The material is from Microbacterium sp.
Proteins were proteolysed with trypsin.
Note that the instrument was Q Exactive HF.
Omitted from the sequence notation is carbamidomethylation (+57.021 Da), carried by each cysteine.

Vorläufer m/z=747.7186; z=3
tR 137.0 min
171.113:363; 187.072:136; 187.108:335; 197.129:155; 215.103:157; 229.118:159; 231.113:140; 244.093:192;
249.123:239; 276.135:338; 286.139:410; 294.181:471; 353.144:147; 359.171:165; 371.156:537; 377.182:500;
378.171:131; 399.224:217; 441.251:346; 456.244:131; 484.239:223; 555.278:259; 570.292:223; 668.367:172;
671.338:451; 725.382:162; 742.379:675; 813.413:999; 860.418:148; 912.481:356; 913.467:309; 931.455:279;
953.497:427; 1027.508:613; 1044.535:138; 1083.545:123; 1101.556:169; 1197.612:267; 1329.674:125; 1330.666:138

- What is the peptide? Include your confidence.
  AGFTPGTDIALGLDVAATEFFK
Estimated confidence: near certain, 99%

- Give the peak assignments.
  171.113,int LG
187.108,int DV-CO
215.103,int DV
229.118,int DI
231.113,int FT-H2O
249.123,int FT
276.135,b3
286.139,int GLD
294.181,y2
359.171,b4-H2O
371.156,int PGTD
377.182,b4
399.224,int LGLD
441.251,y3
484.239,int PGTDI
555.278,int PGTDIA
570.292,y4
671.338,y5
742.379,y6
813.413,y7
860.418,b9
912.481,y8
931.455,b10
1027.508,y9
1044.535,b11
1083.545,b12-H2O
1101.556,b12
1197.612,y11
1329.674,b14
1330.666,b14 M+1